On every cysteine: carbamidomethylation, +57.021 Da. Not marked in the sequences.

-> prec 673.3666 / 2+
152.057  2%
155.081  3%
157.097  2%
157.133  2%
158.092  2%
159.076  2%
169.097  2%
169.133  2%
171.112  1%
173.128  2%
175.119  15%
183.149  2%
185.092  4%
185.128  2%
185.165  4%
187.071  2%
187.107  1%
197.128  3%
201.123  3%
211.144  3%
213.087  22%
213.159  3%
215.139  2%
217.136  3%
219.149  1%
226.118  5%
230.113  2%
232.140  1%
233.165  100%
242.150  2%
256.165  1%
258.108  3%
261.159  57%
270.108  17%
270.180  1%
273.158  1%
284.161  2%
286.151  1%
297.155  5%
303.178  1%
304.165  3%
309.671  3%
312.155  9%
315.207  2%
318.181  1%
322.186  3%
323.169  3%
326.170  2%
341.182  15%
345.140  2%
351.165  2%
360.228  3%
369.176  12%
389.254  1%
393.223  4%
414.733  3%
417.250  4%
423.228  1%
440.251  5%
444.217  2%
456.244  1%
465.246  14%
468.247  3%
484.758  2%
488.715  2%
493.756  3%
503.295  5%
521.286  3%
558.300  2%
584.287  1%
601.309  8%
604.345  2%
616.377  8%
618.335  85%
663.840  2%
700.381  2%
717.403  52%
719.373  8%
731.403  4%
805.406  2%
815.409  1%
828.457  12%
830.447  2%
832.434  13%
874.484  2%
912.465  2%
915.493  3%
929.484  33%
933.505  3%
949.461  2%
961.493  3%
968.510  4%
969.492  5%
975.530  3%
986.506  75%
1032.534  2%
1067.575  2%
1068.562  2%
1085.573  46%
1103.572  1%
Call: FIVGPDVPQAFR
ID confidence: almost certain, 99%
Share of listed intensity explained: 77%
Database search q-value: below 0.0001
Protein match: Catalase (SPO2184, Q5LRE6)
Location: 56-67
Protein's organism: Ruegeria pomeroyi
Labelled peaks: a2 (233.165), y5 (618.335), y9 (986.506), b2 (261.159), y6 (717.403), y10 (1085.573), y8 (929.484), internal PD (213.087), internal GPD (270.108), y1 (175.119), y8²⁺ (465.246), y7 (832.434), internal VGPD (369.176), internal PDV (312.155), y5-NH3 (601.309), internal PQA (297.155), internal PQ (226.118), internal IV-CO (185.165), y3 (393.223), b4 (417.250), internal PD-CO (185.092), internal GP (155.081), y9²⁺ (493.756), internal IV (213.159), y2 (322.186), internal VP (197.128), b3 (360.228), y4 (521.286), internal VG (157.097), y1-NH3 (158.092), internal VP-CO (169.133), y6-NH3 (700.381), internal IVG (270.180), y7-NH3 (815.409), a4 (389.254), y8-H2O²⁺ (456.244)
Probably co-isolated: KFVSAADITVGTPDISLAGR (3+), giving y2 (232.140), y3 (303.178), y5 (503.295), b6 (604.345), y6 (616.377), b7 (719.373), y7 (731.403), y8 (828.457), b9 (933.505)

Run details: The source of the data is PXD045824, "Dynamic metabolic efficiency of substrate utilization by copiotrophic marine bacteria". The study's record names Alteromonas macleodii and Ruegeria pomeroyi DSS-3. The sample: strain: DSS-3; material: cells; medium: glucose + acetate. Proteolysis: trypsin. For these measurements the instrument was Orbitrap Fusion.